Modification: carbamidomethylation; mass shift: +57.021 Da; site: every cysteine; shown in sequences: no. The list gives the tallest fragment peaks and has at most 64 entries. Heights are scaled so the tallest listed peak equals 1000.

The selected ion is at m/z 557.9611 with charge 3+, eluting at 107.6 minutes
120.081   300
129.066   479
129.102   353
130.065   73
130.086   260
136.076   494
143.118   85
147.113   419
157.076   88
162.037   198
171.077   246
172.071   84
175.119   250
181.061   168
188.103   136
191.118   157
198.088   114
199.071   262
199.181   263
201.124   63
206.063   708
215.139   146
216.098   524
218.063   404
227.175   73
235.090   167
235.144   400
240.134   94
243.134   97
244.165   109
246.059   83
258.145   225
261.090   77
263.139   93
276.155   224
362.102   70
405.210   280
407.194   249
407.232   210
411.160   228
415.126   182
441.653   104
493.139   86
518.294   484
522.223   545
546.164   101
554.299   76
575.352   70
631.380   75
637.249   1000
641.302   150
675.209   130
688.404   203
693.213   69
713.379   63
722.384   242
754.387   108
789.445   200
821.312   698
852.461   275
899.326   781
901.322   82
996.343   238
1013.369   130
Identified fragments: 175.119 is y1 +R | 405.210 is y3 +TE | 518.294 is y4 +I | 631.380 is y5 +I | 688.404 is y6 +G | 789.445 is y7 +T | 243.134 is b2 +LE | 641.302 is b5 +FHN | 754.387 is b6 +I | 215.139 is a2 | 120.081 is immonium F
Top candidate: LEFHNIETGIITER (secure)
Chemical formula: C74H118N20O24; Mass error: -0.8 ppm; Bond coverage: 9 of 13; Measured neutral mass: 1670.861 Da; Order not fixed by the main ion series: L1-E2, F3-N5, T12-E13

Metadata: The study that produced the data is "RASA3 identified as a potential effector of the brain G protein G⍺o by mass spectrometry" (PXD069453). The sample material stems from Mus musculus. The study asks whether activated Gαo directly binds effector proteins in the brain. Gαo complexes were immunopurified from mouse brain lysates pretreated with GDP or GTPγS, with control IgG immunoprecipitations as negative controls, in triplicate, and analysed by LC-MS/MS to find proteins enriched with active Gαo. The sample: material: whole brain lysate immunoprecipitate; treatment: control IgG IP; extract: gel plug in-gel tryptic digest. Proteolysis was carried out with trypsin. The mass spectrometer used was Q Exactive Plus, with HCD as the fragmentation method.